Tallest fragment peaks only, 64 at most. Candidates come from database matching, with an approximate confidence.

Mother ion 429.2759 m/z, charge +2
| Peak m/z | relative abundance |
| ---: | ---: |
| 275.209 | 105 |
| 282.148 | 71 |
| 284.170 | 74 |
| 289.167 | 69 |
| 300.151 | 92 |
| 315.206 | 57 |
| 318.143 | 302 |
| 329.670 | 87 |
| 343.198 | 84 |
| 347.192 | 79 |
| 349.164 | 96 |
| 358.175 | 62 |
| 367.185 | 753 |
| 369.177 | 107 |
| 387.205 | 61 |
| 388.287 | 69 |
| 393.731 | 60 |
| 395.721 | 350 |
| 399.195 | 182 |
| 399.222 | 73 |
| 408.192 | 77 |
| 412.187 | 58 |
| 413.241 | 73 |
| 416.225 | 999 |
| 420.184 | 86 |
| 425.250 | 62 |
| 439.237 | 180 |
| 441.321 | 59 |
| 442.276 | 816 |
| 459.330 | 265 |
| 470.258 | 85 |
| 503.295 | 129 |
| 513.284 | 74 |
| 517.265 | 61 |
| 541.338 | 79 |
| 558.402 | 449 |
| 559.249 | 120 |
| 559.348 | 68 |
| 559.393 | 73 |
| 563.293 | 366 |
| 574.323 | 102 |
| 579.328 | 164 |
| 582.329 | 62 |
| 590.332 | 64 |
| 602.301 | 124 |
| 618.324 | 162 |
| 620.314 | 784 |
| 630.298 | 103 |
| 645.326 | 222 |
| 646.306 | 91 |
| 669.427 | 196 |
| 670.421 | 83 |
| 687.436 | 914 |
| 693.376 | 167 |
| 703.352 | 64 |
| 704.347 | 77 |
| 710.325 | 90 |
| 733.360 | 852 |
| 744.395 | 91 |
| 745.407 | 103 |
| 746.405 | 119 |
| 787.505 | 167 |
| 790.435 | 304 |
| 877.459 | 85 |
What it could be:
- AVEVALKK, probability 0.99
Mods: none
Molecular formula: C39H72N10O11
Monoisotopic mass: 856.5382 Da
Bond coverage: 5 of 7
Source protein: Elongation factor Ts (tsf, A0A5C6K7X8)
Position in protein: 217-224
Assignments: 687.436 (y6); 558.402 (y5); 459.330 (y4); 669.427 (y6-18); 275.209 (y2); 300.151 (b3); 470.258 (b5); 670.421 (y6-17); 399.222 (b4); 282.148 (b3-18); 388.287 (y3)

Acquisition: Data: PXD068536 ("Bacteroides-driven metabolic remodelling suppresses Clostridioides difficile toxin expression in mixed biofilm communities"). Origin (species): Phocaeicola dorei CL02T00C15. Experimental condition: strain: CL02T00C15; medium: SAB+ broth. The digest was prepared with trypsin. These spectra were measured on timsTOF Pro.